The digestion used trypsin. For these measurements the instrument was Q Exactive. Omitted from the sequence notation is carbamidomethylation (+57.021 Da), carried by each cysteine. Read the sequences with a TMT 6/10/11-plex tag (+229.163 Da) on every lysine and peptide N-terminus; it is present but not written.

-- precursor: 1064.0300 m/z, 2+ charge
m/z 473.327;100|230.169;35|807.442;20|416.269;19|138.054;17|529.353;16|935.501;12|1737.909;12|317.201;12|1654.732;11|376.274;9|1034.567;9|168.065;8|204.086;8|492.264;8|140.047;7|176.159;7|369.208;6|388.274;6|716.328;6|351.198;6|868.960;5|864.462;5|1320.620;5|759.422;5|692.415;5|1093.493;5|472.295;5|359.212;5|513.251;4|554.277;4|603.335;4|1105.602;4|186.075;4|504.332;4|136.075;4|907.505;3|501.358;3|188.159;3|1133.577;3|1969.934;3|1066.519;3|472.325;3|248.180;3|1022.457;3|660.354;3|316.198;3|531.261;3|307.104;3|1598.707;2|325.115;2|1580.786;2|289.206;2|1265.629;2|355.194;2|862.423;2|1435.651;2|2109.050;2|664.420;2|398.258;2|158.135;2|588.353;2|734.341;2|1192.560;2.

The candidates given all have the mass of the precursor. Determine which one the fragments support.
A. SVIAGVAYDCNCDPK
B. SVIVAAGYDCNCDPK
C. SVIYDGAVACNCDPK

Candidate C: SVIYDGAVACNCDPK. In terms of matched b and y ions, the counts are 12 for A, 12 for B and 21 for C.

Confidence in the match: 99%
Identified fragments: 136.075 = imm Y | 230.169 = cleaved tag | 289.206 = a1 | 317.201 = b1 | 376.274 = y1 | 388.274 = a2 | 398.258 = b2-H2O | 416.269 = b2 | 473.327 = y2 | 501.358 = a3 | 529.353 = b3 | 588.353 = y3 | 664.420 = a4 | 692.415 = b4 | 807.442 = b5 | 862.423 = y5 | 864.462 = b6 | 907.505 = a7 | 935.501 = b7 | 1022.457 = y6 | 1034.567 = b8 | 1093.493 = y7 | 1105.602 = b9 | 1192.560 = y8 | 1265.629 = b10 | 1320.620 = y10 | 1435.651 = y11 | 1598.707 = y12 | 1654.732 = b13